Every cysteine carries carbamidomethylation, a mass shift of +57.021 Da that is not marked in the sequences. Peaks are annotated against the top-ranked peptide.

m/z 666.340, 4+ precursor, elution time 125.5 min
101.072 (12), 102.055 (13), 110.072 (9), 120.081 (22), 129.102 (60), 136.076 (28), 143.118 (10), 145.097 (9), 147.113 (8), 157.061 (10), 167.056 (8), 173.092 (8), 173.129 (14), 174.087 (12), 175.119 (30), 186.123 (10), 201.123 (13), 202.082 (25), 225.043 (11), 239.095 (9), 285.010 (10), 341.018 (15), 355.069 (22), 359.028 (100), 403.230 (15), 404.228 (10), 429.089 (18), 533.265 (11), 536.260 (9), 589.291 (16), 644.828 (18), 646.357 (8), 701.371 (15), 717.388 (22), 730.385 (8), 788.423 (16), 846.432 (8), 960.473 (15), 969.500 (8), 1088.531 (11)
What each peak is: 175.119 is y1 +R, 403.230 is y3 +LD, 589.291 is y5 +AD, 717.388 is y6 +K, 846.432 is y7 +E, 960.473 is y8 +N, 1088.531 is y9 +Q, 644.828 is y11(2+) +SL, 701.371 is y12(2+) +I, 202.082 is b2 +NS, 536.260 is y9-NH3(2+), 969.500 is b9-CH4SO, 174.087 is a2, 101.072 is imm(Q), 102.055 is imm(E)
Top candidate: NSNVETLKM[Oxidation]EVISLQNEKADLDR
ID confidence: probable, 90%
Competing matches: none
Mods: oxidation on M9 | Matched intensity: 34% | Bond coverage: 10 of 22 | From protein: DNA repair protein RAD50 (RAD50, Q92878) | Location: 494-516 | Protein's organism: Homo sapiens | Observed mass: 2661.331 Da

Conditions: The biological material was derived from Homo sapiens. Conditions of this sample: material: peripheral blood mononuclear cells; treatment: untreated control; extract: nuclear proteins; method: Q Exactive LC-MS/MS. The protein sample was treated with trypsin for digestion. Fragmentation: HCD.